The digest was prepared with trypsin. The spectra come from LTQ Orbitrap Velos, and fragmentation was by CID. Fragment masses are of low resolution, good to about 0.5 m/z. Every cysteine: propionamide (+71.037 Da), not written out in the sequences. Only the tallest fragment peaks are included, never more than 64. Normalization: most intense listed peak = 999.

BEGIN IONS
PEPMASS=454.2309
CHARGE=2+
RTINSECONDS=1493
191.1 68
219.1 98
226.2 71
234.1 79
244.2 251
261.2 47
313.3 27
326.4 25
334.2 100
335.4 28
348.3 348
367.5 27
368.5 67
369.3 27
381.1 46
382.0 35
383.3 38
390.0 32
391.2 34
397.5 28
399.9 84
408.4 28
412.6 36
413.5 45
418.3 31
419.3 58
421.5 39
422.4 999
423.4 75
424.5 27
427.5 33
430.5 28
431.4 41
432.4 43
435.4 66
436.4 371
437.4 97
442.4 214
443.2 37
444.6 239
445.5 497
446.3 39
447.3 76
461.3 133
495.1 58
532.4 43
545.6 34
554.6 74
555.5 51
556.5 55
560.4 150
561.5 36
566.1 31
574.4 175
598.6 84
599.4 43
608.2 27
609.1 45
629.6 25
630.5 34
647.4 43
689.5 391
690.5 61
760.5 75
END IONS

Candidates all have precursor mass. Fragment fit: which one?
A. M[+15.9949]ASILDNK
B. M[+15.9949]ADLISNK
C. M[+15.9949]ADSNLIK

B fits best. The b and y ion matches total 8 for A, 12 for B and 8 for C.

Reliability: secure
Assignments: 191.1 a2; 219.1 b2; 244.2 y2-NH3; 261.2 y2; 334.2 b3; 348.3 y3; 445.5 precursor-H2O²⁺; 447.3 b4; 461.3 y4; 556.5 y5-H2O; 560.4 b5; 561.5 b5 isotope; 574.4 y5; 647.4 b6; 689.5 y6; 690.5 y6 isotope; 760.5 y7